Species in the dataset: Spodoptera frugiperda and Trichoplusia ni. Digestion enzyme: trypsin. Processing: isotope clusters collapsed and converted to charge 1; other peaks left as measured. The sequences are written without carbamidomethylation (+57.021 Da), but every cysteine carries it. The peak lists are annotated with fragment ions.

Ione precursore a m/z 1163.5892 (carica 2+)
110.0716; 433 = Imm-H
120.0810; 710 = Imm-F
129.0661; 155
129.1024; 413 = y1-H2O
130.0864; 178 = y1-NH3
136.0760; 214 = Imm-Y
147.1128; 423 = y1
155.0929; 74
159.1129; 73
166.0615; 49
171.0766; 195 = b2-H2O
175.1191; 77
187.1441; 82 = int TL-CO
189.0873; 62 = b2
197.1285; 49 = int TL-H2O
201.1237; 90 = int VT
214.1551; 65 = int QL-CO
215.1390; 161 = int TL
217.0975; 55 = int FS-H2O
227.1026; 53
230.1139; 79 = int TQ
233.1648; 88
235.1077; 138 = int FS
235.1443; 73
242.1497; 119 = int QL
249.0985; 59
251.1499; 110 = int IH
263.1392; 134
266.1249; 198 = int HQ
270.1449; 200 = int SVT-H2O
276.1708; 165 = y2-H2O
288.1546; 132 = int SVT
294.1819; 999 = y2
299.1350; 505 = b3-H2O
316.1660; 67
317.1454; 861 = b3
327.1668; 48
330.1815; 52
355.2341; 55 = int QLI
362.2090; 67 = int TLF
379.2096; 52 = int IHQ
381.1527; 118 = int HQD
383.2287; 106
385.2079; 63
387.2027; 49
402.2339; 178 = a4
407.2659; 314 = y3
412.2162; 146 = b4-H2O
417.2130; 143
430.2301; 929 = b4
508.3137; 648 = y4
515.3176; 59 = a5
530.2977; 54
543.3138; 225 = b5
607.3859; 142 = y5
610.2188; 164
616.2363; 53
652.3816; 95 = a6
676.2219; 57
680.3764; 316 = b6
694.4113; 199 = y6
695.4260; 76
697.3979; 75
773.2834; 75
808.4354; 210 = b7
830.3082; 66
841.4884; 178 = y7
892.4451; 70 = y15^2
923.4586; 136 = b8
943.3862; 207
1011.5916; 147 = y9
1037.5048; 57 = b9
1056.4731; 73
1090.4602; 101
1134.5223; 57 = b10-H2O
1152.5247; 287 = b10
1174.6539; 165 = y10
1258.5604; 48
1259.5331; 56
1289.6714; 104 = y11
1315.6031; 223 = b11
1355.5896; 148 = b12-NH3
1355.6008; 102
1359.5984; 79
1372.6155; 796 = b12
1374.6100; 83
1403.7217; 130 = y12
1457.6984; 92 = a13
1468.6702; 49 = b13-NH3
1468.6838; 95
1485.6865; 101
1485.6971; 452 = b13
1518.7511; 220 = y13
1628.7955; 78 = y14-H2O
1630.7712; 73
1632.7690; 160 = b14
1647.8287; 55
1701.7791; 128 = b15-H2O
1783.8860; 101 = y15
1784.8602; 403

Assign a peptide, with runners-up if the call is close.
STQLIHQDNDYGLFSVTLFK
Chance of being right: 99%
Competing matches: none close

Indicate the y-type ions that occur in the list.
y1, y2, y3, y4, y5, y6, y7, y9, y10, y11, y12, y13 and y15.